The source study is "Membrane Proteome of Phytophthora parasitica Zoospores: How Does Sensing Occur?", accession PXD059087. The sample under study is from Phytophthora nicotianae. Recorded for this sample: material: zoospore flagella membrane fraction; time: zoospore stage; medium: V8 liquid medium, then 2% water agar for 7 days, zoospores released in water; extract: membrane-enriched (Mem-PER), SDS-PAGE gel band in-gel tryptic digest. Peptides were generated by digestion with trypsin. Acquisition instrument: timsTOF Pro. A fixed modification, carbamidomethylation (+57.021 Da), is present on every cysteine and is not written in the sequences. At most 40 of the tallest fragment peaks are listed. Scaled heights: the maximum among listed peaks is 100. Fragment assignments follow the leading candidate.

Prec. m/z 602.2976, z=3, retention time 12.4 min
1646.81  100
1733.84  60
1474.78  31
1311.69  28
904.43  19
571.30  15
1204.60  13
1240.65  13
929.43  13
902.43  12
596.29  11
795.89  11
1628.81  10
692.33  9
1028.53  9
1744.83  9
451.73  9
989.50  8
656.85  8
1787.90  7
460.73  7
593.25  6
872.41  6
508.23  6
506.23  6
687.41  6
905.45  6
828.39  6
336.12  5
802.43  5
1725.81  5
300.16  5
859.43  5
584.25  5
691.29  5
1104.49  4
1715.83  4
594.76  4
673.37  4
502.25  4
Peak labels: 828.39 = y7, 929.43 = y8, 571.30 = y10++, 1240.65 = y11, 1311.69 = y12, 1646.81 = y15, 1733.84 = y16, 1715.83 = y16-H2O, 596.29 = prec-H2O+++
Best hit: ASGDYAVIVTHDEDKGK - 90%
Matched intensity: 50%; Bonds covered: 7 of 16; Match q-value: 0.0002; Stretches of unproven order: G3-Y5, I8-V9, H11-K17